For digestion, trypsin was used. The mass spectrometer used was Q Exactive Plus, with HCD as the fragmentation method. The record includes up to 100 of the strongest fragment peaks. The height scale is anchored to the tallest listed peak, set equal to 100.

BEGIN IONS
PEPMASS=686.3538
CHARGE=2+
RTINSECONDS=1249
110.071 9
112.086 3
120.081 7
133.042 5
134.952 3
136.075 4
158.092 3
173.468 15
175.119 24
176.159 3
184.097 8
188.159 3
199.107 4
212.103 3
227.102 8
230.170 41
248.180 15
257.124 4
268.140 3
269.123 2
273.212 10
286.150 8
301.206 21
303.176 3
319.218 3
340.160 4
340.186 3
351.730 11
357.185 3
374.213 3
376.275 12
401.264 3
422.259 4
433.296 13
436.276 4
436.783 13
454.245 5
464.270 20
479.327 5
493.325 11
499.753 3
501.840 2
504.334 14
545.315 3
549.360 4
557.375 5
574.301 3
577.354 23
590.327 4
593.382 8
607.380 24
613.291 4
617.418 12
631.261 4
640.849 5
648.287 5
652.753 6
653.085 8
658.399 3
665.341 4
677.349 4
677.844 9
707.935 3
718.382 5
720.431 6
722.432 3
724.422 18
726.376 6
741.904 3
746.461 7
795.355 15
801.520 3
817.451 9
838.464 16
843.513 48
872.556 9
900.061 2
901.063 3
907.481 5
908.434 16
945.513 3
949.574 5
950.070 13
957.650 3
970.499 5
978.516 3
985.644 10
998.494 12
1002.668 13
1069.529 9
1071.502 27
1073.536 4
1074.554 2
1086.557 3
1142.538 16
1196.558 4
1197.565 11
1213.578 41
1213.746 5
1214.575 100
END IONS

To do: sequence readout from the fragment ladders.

The neutral mass is 1370.693 Da for the 2+ precursor at m/z 686.3538.

Take water plus a proton (19.018) as the start and read the y series from the C-terminus:
y1 175.119: +156.101 = R
y2 303.176: +128.057 = Q
y3 374.213: +71.037 = A
y5 648.287: +274.074 = a gap that may be C(+57.02) + N (this step gives no order)
y6 795.355: +147.068 = F
y7 908.434: +113.079 = L/I
y8 1071.502: +163.068 = Y
Subtracting the last y ion from MH+: 300.20 = A with the terminal +229.16

The b-ion series, read from the N-terminus, with a start of 1.007 (one proton):
b1 301.206: +300.199 = A with the terminal +229.16
b2 464.270: +163.064 = Y
b3 577.354: +113.084 = L/I
b4 724.422: +147.068 = F
b5 838.464: +114.042 = N
b6 998.494: +160.030 = C(+57.02)
b7 1069.529: +71.035 = A
Taking water and the last b ion from MH+ leaves 284.16 = a gap that may be Q + R (this step gives no order)

Assigned peptide [TMT6plex]-AYLFNC[Carbamidomethyl]AQR, theoretical mass 1370.697 Da. The masses do not tell L from I, so that choice is not read from the ladders.

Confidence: 99%
Fragment annotation:
230.170	intact tag
1071.502	y_8
175.119	y_1
577.354	b_3
301.206	b_1
464.270	b_2
724.422	b_4
838.464	b_5
908.434	y_7
795.355	y_6
998.494	b_6
273.212	a_1
677.844	p-NH3^2
1069.529	b_7
286.150	y_2-NH3
120.081	imm F
970.499	a_6
648.287	y_5
133.042	imm C(cam)
436.276	a_2
677.349	p-H2O^2
136.075	imm Y
549.360	a_3
631.261	y_5-NH3
158.092	y_1-NH3
112.086	imm R-NH3
357.185	y_3-NH3
303.176	y_2
374.213	y_3